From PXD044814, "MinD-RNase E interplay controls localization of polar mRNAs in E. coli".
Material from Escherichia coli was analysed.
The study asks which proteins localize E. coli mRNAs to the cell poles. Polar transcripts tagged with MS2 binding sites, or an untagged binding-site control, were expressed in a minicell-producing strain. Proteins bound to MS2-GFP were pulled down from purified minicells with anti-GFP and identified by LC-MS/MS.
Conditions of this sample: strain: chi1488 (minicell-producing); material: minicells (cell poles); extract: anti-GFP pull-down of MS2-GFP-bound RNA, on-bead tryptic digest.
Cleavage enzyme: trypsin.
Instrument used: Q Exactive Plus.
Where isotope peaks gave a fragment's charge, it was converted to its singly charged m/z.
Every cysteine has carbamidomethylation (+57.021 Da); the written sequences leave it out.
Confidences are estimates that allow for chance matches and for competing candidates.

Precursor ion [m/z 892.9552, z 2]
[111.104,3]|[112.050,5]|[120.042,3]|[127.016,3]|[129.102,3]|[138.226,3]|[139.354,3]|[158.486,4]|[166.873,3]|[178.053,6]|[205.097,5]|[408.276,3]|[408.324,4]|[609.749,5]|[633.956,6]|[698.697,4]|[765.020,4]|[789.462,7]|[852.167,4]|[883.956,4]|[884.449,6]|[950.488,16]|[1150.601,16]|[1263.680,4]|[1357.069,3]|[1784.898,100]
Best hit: GFTSEITVTSNGKSASAK
Assignment confidence: low, 60%
Neutral mass: 1783.896 Da
Annotation: 950.488 y10 | 1150.601 y12 | 1263.680 y13 | 205.097 b2 | 129.102 y1-H2O | 883.956 precursor-H2O 2+ | 884.449 precursor-NH3 2+ | 1784.898 precursor